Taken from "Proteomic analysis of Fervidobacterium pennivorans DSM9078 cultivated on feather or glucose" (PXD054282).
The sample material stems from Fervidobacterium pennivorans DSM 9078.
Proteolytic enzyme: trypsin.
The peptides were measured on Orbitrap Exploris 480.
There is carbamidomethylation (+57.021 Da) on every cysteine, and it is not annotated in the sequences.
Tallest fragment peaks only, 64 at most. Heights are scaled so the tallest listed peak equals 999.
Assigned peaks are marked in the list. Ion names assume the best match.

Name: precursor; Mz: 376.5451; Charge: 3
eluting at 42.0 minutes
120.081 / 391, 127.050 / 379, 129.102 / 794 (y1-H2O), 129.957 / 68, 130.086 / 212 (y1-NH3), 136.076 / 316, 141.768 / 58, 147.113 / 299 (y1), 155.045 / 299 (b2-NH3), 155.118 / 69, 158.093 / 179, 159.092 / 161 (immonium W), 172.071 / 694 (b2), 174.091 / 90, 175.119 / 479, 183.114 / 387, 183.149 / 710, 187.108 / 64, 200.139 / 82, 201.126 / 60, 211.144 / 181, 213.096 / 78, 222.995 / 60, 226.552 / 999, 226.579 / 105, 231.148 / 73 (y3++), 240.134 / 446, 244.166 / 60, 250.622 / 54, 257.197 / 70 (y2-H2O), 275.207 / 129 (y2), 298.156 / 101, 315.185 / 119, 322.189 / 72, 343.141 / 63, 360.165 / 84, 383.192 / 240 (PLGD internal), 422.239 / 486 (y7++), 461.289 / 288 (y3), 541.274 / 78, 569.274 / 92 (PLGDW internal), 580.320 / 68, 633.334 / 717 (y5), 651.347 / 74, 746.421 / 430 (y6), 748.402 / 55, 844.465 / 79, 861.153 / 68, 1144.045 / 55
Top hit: GNIPLGDWKK
Est. probability: 0.99
Formula: C52H82N14O14
Share of listed intensity explained: 44%
Backbone bonds with an ion: 7 of 9
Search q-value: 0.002
Stretches of unproven order: G1-N2, G6-D7